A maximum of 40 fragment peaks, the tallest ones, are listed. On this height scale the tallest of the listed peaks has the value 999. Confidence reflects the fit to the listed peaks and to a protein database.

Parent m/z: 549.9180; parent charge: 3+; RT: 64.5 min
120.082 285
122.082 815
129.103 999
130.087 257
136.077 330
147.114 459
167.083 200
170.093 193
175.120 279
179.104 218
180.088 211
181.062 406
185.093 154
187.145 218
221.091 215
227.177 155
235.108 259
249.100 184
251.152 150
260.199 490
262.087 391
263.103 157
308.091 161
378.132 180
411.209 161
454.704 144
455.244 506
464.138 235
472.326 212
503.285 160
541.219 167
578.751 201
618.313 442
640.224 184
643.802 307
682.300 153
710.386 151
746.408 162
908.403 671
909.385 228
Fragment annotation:
immonium F: 120.08
y1-H2O: 129.10
y1-NH3: 130.09
immonium Y: 136.08
y1: 147.11
y2: 260.20
b2: 262.09
internal DFD: 378.13
y7 2+: 455.24
y4: 503.29
y5: 618.31
y10 2+: 643.80
y6: 746.41
Proposed peptide: NM[Oxidation]VDFDYKDNEIK selected as M+1
Match confidence: 0.85
Next best: something unlisted (confidence 0.15)
PTMs: oxidation on M2
Chemical formula: C71H107N17O26S
Calculated monoisotopic mass: 1645.7294 Da
Explained intensity: 43%
Bond coverage: 8 of 12
Neutral mass: 1646.732 Da (M+1 peak)
Residues the ladder does not order: N1-M2, D4-D6, N10-E11

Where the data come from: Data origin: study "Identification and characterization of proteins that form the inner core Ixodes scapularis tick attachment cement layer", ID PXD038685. The study's record names Ixodes scapularis and Oryctolagus cuniculus. Conditions of this sample: extract: urea protein extract, trypsin digest. Protein digestion was performed with trypsin. Source instrument: Q Exactive HF.